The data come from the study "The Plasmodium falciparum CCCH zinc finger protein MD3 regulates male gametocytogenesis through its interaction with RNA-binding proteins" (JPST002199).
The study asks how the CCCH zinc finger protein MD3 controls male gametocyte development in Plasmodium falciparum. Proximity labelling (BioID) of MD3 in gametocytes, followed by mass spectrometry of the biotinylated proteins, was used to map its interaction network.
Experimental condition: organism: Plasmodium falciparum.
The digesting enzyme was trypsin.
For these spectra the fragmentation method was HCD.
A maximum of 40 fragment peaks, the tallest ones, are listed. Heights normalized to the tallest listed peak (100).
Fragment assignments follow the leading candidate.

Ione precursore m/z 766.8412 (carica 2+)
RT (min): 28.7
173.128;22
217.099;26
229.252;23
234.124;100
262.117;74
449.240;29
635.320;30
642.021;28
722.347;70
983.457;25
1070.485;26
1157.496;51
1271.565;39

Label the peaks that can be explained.
234.124 [a2], 262.117 [b2], 449.240 [y4], 635.320 [y5], 722.347 [y6], 983.457 [y8], 1070.485 [y9], 1271.565 [y11]

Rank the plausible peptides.
NFNSSNFSWNSTK 99%

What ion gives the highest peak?
At m/z 234.124: a2, corresponding to the first 2 residues (NF), charge 1+, minus CO.

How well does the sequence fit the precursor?
The calculated m/z is 766.8419, so the error is -0.9 ppm.

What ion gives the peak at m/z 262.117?
Peak at m/z 262.117, assigned b2: the first 2 residues (NF), charge 1+.

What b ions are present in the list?
b2.